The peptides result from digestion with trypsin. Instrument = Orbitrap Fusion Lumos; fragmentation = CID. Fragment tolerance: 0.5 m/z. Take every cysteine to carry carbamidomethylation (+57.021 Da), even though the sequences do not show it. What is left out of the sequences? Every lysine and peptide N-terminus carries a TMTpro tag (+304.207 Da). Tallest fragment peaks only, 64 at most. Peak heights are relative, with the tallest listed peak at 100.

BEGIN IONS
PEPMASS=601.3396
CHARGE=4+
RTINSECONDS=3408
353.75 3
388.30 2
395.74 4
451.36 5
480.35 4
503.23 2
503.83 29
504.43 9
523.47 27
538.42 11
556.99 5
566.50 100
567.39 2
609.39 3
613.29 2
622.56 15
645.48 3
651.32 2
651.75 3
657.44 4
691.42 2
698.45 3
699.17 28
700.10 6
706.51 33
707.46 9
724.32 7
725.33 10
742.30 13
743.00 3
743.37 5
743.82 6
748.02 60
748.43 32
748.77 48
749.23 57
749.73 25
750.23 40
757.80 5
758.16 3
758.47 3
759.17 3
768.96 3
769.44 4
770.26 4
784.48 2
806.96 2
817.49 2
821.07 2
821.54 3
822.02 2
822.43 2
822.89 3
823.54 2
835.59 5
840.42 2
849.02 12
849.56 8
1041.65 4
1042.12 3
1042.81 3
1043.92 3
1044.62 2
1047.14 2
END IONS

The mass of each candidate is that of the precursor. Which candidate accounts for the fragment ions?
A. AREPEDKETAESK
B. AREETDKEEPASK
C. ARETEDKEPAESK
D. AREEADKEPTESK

B
b and y ions matched: 6 for A, 18 for B, 12 for C and 8 for D.

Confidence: 0.99
Fragment annotation: [(566.50, "b9(3+)"), (706.51, "y4"), (503.83, "b6(2+)"), (699.17, "y7(2+)"), (523.47, "b8(3+)"), (622.56, "b11(3+)"), (849.02, "b9(2+)"), (538.42, "y2"), (707.46, "y4+i"), (451.36, "y1"), (835.59, "y5"), (609.39, "y3"), (817.49, "y5-H2O")]